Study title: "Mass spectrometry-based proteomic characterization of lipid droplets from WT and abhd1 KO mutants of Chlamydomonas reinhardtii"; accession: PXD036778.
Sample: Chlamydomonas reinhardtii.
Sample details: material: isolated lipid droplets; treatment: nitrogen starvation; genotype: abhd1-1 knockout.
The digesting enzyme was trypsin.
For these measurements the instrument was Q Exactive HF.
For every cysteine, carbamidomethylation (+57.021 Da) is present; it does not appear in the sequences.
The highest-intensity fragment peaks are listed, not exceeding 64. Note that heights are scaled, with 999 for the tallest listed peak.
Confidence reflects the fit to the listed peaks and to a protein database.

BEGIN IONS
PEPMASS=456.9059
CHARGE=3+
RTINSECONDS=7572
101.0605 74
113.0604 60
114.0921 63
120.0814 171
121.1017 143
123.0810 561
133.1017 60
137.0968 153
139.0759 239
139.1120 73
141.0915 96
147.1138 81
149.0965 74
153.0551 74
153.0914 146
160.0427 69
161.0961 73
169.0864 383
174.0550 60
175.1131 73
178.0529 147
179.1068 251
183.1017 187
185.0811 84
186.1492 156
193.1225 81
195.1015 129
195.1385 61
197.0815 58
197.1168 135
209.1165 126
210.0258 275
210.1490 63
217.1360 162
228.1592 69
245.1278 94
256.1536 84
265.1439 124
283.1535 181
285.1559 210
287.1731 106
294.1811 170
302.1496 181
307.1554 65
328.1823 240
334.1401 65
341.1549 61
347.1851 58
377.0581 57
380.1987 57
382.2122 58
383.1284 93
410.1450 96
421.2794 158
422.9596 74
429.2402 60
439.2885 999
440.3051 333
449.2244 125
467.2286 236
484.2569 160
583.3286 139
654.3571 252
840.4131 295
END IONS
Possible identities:
- NGIPFGEAVW[Trp->Kynurenin]FK [90%]
Mods: oxidation to kynurenine on W10 | Monoisotopic mass: 1367.6874 Da | Cleavages seen: 8 of 11 | Measured neutral mass: 1367.696 Da | Residues the ladder does not order: N1-I3, G6-E7
Annotation: 147.1138 = y1, 294.1811 = y2, 484.2569 = y3, 583.3286 = y4, 654.3571 = y5, 840.4131 = y7, 285.1559 = b3, 382.2122 = b4, 467.2286 = y3-NH3, 120.0814 = imm F